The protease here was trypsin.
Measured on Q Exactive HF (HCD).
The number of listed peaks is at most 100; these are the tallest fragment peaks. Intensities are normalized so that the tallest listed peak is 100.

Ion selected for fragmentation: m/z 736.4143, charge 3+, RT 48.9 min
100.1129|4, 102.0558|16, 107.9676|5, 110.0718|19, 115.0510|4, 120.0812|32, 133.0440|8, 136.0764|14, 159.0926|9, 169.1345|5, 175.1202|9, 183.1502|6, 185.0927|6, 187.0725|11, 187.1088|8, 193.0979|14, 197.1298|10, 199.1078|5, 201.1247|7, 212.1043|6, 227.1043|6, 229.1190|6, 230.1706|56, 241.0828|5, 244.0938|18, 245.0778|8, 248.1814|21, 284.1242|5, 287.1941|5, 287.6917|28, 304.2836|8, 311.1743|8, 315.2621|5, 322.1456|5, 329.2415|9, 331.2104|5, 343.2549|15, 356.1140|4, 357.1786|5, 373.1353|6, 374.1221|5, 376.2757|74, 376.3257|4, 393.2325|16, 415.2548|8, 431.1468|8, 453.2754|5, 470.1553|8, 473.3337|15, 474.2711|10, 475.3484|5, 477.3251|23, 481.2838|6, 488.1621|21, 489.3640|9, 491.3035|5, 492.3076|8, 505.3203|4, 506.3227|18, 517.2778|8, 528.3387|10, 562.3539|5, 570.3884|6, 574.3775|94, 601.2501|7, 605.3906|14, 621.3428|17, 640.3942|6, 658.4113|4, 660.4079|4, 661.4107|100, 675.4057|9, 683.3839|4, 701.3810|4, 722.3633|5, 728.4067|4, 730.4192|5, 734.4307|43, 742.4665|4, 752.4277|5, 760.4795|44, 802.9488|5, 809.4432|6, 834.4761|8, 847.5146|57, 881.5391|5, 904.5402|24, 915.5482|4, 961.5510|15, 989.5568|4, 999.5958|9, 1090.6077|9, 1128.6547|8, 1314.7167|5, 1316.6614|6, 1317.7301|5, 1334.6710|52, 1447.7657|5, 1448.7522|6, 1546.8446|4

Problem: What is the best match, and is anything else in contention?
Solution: [TMT6plex]-VYELLGGEEDIVSPTK[TMT6plex]
Confidence in the match: very high, 99%

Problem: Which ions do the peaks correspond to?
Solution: 102.06 = imm(E); 115.05 = int GG; 136.08 = imm(Y); 185.09 = int SP; 187.07 = int GE; 187.11 = int VS; 199.11 = int PT; 201.12 = int DI-28; 229.12 = int DI; 230.17 = tag ion; 244.09 = int GGE; 245.08 = int ED; 287.69 = y3(2+); 329.24 = b1; 331.21 = y4(2+); 357.18 = int LGGE; 373.14 = int GGEE; 374.12 = int EED; 376.28 = y1; 477.33 = y2; 492.31 = b2; 574.38 = y3; 621.34 = b3; 661.41 = y4; 728.41 = y12-18(2+); 730.42 = parent-18(3+); 734.43 = b4; 742.47 = y5-18; 760.48 = y5; 847.51 = b5; 904.54 = b6; 961.55 = b7; 1090.61 = b8; 1316.66 = b10-18; 1334.67 = b10; 1447.77 = b11; 1546.84 = b12